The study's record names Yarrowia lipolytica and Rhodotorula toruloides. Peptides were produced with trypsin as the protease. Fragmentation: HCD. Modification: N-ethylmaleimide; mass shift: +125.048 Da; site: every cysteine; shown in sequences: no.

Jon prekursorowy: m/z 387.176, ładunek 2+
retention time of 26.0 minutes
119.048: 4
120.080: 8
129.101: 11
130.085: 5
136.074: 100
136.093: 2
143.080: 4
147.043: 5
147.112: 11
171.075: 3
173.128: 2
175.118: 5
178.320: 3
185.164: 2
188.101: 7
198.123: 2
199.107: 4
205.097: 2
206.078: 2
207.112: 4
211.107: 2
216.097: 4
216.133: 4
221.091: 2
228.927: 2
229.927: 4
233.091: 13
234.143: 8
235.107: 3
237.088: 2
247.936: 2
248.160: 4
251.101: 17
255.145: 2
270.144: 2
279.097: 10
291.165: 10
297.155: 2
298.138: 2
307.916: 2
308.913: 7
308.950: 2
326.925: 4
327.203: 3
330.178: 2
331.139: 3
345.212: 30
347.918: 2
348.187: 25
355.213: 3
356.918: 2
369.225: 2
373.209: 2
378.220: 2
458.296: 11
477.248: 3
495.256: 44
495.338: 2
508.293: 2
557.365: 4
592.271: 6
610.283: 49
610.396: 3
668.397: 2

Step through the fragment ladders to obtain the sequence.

The neutral mass of the precursor (m/z 387.176, 2+) is 772.337 Da.

In the y series, reading runs from the C-terminus and begins at water plus a proton (19.018):
y1 147.112: +128.094 = K
y2 234.143: +87.031 = S
y3 291.165: +57.022 = G
y4 348.187: +57.022 = G
y5 495.256: +147.069 = F
y6 610.283: +115.027 = D
From the last y ion to the intact peptide (MH+): 163.06 = Y

Match = YDFGGSK, mass (calc.) = 772.339 Da.

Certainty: high
Interpreted peaks:
147.11	y1+
234.14	y2+
291.17	y3+
348.19	y4+
495.26	y5+
610.28	y6+
279.10	b2+
129.10	y1-H2O+
130.09	y1-NH3+
216.13	y2-H2O+
330.18	y4-H2O+
477.25	y5-H2O+
592.27	y6-H2O+
251.10	a2+
205.10	internal FG
120.08	immonium F
136.07	immonium Y